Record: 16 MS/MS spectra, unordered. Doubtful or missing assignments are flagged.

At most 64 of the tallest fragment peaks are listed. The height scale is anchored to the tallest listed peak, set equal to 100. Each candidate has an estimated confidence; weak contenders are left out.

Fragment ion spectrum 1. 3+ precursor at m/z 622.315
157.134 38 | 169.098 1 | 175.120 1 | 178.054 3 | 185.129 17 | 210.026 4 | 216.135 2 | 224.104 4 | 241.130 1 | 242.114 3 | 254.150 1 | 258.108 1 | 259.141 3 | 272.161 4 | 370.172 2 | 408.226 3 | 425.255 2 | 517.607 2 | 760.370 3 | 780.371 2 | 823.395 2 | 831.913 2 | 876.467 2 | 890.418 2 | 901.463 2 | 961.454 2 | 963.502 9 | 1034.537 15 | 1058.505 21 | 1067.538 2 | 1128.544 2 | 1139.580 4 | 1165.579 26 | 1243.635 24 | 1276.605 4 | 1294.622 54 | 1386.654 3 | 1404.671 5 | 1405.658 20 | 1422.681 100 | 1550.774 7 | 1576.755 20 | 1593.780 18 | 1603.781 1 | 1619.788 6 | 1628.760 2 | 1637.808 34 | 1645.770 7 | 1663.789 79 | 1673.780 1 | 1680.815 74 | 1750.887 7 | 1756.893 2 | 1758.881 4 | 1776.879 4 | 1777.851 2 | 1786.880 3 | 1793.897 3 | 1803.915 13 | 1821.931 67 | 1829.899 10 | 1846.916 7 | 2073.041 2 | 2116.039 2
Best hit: not identified

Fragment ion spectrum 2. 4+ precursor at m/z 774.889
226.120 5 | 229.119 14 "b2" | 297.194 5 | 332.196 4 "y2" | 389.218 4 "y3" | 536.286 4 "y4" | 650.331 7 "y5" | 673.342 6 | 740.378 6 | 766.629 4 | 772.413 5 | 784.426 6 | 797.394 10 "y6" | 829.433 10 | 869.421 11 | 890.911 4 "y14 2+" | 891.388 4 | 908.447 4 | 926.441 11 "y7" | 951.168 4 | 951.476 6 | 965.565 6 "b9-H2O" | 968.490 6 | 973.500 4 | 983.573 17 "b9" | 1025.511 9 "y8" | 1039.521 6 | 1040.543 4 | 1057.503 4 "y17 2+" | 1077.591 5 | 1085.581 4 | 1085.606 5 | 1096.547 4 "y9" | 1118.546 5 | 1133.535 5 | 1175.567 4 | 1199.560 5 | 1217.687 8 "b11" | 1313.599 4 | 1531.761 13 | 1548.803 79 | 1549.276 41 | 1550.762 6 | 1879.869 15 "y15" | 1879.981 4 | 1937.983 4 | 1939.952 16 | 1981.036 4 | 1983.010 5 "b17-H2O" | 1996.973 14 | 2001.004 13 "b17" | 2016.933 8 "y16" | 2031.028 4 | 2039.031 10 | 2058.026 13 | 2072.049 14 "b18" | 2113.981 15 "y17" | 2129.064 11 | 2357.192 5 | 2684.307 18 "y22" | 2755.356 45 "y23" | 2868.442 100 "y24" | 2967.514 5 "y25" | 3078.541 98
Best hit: EVLAGRPLFPHVLC(cam)HNC(cam)AVEFNFGQK(cam)
Conf.: weak, 55%
Next best: EVLAGRPLFPHVLC(cam)H(cam)NC(cam)AVEFNFGQK, very weak, 10%

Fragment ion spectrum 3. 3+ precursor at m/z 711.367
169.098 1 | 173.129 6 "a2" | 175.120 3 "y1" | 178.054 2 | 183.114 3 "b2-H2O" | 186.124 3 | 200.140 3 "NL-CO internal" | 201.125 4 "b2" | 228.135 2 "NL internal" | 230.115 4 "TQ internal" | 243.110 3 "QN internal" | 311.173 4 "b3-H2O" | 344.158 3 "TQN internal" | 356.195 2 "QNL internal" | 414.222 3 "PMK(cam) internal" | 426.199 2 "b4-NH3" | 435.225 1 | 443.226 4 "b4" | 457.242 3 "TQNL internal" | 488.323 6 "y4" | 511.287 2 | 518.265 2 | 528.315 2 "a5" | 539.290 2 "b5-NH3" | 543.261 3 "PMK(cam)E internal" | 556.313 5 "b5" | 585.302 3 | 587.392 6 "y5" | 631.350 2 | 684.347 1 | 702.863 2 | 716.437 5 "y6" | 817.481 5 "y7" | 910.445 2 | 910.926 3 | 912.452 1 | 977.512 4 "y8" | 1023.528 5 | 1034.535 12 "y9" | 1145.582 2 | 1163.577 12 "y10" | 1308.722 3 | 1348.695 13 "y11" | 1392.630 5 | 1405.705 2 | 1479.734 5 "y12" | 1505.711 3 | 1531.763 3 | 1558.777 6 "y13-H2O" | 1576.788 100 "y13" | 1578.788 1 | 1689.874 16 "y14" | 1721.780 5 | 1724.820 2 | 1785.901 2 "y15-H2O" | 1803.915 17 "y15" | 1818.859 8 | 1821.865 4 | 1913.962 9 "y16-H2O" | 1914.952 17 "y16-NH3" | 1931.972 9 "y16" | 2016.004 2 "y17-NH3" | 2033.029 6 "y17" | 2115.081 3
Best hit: VTQNLPMK(cam)EGC(cam)TEVSLLR
Conf.: strong, 90%
PTMs: carbamidomethylation on K8 and carbamidomethylation on C11
Formula: C89H154N26O30S2

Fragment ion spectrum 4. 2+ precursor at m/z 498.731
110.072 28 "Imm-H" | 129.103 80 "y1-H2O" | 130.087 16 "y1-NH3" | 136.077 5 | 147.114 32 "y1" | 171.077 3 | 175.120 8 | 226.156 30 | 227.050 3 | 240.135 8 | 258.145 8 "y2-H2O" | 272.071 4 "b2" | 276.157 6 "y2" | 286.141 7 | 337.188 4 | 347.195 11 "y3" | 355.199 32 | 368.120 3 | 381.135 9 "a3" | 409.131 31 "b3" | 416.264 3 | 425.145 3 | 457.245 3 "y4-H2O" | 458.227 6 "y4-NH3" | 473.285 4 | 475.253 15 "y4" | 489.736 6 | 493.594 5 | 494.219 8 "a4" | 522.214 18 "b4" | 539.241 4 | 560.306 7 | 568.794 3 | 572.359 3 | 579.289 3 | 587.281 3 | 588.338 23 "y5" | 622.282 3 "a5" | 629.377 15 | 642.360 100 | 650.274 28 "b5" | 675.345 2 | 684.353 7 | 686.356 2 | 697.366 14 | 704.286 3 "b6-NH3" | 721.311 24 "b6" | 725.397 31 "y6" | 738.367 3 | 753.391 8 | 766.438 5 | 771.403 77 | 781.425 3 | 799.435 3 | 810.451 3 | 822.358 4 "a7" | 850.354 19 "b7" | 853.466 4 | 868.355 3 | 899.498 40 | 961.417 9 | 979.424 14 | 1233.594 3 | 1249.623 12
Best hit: C(pyrocam)QHLQAEK
Conf.: moderate, 75%

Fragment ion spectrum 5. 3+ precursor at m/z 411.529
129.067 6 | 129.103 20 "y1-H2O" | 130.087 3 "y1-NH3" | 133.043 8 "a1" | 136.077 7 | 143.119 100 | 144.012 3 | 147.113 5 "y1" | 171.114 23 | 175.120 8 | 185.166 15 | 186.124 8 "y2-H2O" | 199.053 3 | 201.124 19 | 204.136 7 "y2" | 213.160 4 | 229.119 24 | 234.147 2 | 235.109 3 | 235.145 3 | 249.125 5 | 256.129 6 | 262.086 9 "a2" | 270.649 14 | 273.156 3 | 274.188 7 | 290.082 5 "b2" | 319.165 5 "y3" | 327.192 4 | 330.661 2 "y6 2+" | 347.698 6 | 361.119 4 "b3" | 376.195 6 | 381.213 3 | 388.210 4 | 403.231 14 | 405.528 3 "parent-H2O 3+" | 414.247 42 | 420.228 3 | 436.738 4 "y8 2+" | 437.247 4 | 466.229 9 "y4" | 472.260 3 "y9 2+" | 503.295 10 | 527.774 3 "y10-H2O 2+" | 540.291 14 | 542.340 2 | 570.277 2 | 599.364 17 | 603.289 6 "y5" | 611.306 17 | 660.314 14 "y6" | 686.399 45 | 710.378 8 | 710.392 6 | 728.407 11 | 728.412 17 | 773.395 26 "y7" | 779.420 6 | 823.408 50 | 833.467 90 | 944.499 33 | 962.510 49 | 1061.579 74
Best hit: C(cam)EAVIGHFN(deam)GK
Conf.: strong, 90%
PTMs: carbamidomethylation on C1 and deamidation on N9
Formula: C53H81N15O17S

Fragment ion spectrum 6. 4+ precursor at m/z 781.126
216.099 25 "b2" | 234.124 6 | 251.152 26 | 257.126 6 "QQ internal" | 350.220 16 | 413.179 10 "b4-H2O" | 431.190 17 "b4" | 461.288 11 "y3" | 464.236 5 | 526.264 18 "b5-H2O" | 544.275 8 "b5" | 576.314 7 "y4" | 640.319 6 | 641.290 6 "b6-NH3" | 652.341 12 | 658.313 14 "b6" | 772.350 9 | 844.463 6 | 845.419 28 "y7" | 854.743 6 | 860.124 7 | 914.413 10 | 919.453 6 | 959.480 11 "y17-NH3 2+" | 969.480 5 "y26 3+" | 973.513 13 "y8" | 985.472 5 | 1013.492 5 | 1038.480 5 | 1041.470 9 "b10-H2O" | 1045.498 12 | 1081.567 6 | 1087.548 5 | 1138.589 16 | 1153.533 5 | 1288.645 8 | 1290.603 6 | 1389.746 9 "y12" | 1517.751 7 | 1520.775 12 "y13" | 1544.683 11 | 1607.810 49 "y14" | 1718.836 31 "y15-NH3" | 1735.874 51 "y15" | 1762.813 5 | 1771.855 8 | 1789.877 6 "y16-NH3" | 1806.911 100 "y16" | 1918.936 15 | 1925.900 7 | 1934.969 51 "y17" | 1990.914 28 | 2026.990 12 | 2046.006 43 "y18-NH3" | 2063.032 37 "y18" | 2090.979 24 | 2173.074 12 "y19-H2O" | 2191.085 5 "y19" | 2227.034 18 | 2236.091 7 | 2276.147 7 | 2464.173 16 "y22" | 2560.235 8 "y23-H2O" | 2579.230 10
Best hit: NTNTINN(deam)GTQQQAQSMTTTIKPGDDWKK
Conf.: moderate, 75%

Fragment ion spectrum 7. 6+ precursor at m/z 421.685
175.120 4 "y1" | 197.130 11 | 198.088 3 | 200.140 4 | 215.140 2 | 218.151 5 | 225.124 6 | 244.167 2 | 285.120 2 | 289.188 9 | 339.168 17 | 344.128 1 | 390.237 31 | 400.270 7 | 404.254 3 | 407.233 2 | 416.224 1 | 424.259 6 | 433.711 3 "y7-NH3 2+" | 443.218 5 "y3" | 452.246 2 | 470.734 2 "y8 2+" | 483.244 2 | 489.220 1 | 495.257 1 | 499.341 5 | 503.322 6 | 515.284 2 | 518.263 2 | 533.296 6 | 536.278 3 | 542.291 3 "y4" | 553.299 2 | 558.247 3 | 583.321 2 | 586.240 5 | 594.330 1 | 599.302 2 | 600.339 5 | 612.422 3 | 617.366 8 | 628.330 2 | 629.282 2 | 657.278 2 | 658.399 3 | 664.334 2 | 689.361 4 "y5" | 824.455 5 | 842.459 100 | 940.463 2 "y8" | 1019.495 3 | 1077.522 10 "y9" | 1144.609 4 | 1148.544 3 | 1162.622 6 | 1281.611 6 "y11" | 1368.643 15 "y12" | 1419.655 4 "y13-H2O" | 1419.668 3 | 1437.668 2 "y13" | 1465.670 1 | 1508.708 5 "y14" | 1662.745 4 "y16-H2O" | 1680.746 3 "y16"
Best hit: GMGGHGYGGAGDAS(-h2o)SGFHGGHFVHMR
Conf.: very weak, 30%
Next best: GMGGHGYGGAGDASS(-h2o)GFHGGHFVHMR, very weak, 5%

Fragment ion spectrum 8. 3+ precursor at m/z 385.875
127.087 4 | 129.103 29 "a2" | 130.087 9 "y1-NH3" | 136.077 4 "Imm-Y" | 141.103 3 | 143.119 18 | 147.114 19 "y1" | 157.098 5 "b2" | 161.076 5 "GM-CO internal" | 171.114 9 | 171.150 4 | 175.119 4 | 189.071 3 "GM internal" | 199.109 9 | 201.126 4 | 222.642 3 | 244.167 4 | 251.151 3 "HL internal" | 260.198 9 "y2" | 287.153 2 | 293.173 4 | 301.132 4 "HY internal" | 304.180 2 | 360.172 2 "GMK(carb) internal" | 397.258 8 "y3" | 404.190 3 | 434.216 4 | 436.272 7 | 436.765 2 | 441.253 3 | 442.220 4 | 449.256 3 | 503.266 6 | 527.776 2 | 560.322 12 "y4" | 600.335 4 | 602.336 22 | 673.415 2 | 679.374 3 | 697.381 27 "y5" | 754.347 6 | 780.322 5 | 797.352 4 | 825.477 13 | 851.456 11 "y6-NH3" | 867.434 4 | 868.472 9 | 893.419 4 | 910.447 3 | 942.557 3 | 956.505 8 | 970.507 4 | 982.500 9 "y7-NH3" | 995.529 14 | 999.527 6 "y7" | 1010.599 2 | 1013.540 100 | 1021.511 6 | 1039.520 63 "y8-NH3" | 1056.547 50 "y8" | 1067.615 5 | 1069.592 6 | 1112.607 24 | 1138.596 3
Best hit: VGMK(carb)HYHLK
Conf.: moderate, 70%
Next best: (carb)-VGMKHYHLK, very weak, 15%

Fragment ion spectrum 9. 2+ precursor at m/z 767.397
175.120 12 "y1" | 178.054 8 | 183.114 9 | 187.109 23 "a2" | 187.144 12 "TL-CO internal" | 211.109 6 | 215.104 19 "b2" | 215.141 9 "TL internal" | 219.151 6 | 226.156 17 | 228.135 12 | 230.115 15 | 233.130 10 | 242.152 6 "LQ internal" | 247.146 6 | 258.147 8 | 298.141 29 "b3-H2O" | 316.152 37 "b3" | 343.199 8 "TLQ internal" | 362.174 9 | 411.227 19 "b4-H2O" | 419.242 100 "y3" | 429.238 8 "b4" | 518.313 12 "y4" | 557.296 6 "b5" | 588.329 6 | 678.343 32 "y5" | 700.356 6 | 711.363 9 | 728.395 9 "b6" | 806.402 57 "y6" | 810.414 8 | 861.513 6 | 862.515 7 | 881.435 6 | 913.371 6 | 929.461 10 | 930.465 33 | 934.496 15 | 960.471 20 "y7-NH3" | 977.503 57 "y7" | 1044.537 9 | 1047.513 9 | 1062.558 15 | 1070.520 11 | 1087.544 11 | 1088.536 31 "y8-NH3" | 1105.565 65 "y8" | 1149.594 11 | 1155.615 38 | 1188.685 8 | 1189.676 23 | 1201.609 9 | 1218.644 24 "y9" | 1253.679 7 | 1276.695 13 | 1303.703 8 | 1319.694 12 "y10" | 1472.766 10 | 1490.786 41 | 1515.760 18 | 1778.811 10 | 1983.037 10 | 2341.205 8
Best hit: DVTLQK(carb)QC(cam)VPFR
Conf.: strong, 90%
PTMs: carbamylation on K6 and carbamidomethylation on C8
Formula: C66H108N20O20S

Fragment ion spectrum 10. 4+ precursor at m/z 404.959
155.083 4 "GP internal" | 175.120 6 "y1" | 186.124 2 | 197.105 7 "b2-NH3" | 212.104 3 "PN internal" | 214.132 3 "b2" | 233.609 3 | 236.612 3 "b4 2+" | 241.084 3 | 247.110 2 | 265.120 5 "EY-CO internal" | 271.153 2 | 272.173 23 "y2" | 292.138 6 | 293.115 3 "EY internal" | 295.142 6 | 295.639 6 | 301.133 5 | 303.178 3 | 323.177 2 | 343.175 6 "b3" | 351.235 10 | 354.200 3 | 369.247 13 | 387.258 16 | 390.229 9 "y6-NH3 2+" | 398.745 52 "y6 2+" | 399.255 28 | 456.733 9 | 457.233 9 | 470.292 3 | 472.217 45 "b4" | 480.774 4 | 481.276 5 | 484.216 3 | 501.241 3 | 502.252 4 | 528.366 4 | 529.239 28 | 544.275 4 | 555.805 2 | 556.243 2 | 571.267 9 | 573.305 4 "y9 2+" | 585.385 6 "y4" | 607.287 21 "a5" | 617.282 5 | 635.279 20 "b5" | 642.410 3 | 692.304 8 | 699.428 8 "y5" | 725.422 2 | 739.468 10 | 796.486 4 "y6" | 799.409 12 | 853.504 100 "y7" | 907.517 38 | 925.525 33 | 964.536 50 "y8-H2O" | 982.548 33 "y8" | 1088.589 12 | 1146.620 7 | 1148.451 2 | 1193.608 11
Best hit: GREEYEGPNK(cam)KPR
Conf.: very weak, 35%
Next best: GREEYEGPNKK(cam)PR, very weak, 35%

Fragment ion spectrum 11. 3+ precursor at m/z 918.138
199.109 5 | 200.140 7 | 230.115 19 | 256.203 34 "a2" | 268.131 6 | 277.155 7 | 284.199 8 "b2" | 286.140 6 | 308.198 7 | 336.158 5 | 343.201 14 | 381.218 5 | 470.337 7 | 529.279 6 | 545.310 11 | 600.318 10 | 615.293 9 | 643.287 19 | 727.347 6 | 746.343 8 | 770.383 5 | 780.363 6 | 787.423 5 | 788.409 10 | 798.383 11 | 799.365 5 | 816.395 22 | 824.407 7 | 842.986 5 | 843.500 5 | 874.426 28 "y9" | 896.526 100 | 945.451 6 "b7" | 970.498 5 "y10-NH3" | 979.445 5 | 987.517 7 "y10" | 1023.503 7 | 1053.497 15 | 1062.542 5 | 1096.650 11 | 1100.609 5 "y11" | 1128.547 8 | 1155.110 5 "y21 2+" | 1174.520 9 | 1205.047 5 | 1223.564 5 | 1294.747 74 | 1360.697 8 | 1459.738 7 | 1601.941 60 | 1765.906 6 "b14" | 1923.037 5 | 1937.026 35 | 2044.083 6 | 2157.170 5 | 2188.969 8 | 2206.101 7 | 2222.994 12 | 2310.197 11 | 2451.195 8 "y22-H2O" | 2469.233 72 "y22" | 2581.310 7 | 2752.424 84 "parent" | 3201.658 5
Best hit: (cam)-LIC(cam)C(cam)DILDVLDKHLIPAANTGESK
Conf.: very weak, 35%

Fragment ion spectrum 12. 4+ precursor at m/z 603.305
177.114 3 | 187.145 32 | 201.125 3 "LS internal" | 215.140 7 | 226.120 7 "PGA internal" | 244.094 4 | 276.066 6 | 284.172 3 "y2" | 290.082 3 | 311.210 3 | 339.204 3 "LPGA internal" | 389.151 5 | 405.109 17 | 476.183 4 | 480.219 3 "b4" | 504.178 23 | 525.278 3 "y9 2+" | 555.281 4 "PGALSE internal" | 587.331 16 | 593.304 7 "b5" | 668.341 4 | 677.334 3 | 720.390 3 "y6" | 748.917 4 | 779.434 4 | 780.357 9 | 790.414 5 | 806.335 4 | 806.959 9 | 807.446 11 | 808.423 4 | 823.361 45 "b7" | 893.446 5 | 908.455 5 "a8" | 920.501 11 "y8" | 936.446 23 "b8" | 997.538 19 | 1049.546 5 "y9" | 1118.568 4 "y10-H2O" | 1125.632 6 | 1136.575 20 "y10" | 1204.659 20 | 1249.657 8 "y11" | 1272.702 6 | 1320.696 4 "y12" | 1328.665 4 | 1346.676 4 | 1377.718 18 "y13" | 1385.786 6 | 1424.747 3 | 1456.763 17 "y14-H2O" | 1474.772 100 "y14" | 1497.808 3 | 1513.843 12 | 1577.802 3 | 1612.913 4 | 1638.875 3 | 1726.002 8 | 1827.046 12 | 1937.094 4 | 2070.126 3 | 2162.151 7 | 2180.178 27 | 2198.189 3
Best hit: (carb)-AVEHLDDLPGALSELSDLHAHK
Conf.: strong, 85%
PTMs: carbamylation on the N-terminus
Formula: C104H164N30O36

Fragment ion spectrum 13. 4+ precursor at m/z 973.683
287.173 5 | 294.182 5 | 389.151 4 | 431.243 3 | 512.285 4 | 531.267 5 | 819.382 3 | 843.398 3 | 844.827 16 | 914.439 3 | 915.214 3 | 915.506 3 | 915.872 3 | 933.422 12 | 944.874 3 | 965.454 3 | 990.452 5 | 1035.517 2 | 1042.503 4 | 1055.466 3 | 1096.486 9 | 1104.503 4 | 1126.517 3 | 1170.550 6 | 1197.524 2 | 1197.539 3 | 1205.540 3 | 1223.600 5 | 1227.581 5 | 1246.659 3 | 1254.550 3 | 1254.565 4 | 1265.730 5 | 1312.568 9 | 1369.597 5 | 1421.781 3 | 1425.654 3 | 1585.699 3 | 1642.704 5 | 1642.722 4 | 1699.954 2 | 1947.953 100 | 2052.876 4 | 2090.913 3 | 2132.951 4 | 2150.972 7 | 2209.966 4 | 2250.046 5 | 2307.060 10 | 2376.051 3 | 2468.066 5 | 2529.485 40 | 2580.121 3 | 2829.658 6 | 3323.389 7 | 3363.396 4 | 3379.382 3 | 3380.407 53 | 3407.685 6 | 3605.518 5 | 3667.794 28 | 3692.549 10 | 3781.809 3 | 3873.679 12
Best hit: unidentified

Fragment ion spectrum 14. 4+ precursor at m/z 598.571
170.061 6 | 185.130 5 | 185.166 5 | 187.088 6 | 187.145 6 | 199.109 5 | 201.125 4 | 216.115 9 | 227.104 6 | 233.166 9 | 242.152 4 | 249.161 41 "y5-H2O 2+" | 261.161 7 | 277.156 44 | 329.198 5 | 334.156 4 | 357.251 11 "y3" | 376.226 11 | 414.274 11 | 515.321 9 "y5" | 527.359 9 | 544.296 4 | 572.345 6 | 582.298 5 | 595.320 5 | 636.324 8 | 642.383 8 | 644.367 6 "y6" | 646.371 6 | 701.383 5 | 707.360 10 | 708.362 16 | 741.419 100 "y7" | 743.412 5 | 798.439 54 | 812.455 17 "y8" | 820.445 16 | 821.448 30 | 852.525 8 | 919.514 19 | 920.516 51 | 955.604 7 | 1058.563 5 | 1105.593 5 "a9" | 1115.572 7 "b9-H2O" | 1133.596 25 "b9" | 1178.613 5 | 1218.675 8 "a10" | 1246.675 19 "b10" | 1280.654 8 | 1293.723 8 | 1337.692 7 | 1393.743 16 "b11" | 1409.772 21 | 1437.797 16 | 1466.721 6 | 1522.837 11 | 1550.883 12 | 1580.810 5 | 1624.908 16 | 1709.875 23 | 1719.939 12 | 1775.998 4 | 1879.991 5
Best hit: (cam)-ESKKEDLVFIFWAPESAPLK
Conf.: very weak, 10%
Next best: ESK(cam)KEDLVFIFWAPESAPLK, very weak, 10%; ESKK(cam)EDLVFIFWAPESAPLK, very weak, 10%

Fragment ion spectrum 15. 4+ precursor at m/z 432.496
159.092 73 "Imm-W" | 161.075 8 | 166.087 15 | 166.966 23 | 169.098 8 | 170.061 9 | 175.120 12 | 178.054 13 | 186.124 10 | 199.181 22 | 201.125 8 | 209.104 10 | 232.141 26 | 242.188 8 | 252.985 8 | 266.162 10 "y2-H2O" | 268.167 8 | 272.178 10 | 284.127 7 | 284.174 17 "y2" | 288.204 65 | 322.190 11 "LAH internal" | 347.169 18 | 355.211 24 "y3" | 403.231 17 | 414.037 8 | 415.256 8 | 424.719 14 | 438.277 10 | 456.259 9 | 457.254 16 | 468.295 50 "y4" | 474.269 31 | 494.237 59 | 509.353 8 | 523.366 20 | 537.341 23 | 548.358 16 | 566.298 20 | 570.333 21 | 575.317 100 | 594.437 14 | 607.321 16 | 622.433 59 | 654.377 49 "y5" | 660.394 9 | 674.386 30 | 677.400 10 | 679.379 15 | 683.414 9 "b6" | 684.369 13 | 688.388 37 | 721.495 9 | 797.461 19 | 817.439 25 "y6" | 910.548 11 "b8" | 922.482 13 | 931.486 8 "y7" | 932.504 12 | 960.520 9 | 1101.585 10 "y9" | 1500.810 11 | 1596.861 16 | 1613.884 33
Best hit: (cam)-ILDKVGINYWLAHK
Conf.: weak, 55%
Next best: ILDK(cam)VGINYWLAHK, very weak, 15%

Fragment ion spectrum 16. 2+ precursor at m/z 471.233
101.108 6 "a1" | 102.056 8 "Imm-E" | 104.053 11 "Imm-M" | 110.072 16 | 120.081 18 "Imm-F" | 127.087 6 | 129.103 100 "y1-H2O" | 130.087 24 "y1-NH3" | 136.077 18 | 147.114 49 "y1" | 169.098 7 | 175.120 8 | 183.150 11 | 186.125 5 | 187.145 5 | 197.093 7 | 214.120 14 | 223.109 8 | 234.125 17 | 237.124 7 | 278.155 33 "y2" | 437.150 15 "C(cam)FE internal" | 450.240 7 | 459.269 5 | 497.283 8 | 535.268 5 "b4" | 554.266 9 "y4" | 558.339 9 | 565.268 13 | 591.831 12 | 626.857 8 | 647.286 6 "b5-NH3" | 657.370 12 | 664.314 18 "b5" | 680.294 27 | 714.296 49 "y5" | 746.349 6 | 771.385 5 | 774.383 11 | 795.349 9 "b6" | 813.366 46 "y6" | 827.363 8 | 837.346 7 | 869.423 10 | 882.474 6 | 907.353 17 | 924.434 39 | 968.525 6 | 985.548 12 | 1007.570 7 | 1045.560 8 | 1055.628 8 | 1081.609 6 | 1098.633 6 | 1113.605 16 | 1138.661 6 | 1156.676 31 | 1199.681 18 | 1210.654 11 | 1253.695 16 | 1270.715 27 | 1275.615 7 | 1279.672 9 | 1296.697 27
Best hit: KVC(cam)FEMK
Conf.: very strong, 99%
PTMs: carbamidomethylation on C3
Formula: C41H68N10O11S2
Peptide ends: one end was not made by the enzyme

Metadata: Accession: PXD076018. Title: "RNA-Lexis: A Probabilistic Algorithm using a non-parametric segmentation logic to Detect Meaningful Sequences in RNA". Sample: Homo sapiens. Protease: trypsin. Measurements were performed with Orbitrap Exploris 480 as the instrument. Processing: isotope clusters collapsed and converted to charge 1; other peaks left as measured.